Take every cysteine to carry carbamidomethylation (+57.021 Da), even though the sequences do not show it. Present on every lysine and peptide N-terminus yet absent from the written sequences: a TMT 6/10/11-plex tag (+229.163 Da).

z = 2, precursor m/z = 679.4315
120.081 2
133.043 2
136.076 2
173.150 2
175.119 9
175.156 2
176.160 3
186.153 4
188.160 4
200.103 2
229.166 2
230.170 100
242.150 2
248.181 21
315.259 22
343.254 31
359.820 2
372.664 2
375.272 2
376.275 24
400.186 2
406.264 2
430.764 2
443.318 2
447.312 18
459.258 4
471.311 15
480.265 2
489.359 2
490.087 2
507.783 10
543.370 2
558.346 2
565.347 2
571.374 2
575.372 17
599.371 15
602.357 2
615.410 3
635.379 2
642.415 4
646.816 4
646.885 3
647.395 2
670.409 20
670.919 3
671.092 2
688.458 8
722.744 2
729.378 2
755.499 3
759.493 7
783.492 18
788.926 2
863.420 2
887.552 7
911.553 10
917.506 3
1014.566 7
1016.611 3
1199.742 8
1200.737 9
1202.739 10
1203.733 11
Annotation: 376.28 y(1) | 447.31 y(2) | 575.37 y(3) | 688.46 y(4) | 759.49 y(5) | 887.55 y(6) | 343.25 b(1) | 471.31 b(2) | 599.37 b(3) | 670.41 b(4) | 783.49 b(5) | 911.55 b(6) | 558.35 y(3)-NH3 | 315.26 a(1) | 443.32 a(2) | 571.37 a(3) | 642.42 a(4) | 755.50 a(5) | 670.92 precursor-NH3++ | 200.10 int. QA | 242.15 int. IQ | 230.17 whole tag
Candidates:
1) LQQAIQAK (high)
Mods: only the fixed ones | Molecular formula: C55[13C]8H110N14[15N]2O16 | Monoisotopic mass: 1356.8495 Da | Mass error: -0.8 ppm | Intensity explained: 67% | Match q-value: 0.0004 | Protein match: Ataxin-1 (ATXN1, P54253) | Order taken from the database: none

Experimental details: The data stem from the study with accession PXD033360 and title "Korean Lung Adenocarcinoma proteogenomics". Sample organism: Homo sapiens. Conditions of this sample: material: lung tissue; clinical group: never-smoker lung adenocarcinoma without EGFR or ALK alteration; extract: tryptic peptides, high-pH reversed-phase fraction, global proteome; fraction: 17. Digestion: trypsin. Mass spectrometer Q Exactive, fragmentation HCD.